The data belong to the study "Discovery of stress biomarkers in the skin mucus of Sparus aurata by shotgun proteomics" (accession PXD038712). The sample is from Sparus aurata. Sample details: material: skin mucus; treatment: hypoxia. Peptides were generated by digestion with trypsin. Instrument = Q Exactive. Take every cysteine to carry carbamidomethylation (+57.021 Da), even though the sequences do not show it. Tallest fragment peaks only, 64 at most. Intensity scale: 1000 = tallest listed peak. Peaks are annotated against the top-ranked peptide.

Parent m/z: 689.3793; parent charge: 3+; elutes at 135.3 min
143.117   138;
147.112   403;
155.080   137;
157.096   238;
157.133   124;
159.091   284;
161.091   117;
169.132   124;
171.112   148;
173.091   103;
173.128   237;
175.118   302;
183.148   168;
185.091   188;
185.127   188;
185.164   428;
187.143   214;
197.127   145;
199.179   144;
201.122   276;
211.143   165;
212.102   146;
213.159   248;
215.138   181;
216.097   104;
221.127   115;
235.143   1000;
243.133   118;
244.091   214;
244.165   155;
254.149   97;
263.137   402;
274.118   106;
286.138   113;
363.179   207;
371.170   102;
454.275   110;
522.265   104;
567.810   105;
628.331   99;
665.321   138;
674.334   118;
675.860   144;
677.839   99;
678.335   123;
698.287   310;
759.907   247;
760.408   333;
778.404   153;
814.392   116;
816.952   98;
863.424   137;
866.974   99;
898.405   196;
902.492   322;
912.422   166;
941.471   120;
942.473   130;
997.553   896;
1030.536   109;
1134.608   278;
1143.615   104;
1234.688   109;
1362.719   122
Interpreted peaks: 175.12 y1 +R; 674.33 y5; 997.55 y8 +PLI; 1134.61 y9 +H; 567.81 y9(2+); 1362.72 y11 +EV; 759.91 y13(2+) +GV; 866.97 y15(2+) +TL; 902.49 y16(2+) +A; 263.14 b2 +YV; 235.14 a2; 286.14 internal GVE; 760.41 y13(2+) isotope
Call: YVATLGVEVHPLIFHTNR (confidence 0.90)
Modifications: none
Molecular formula: C96H148N26O25
Mass error: +2.5 ppm
Matched intensity: 34%
Bonds covered: 8 of 17
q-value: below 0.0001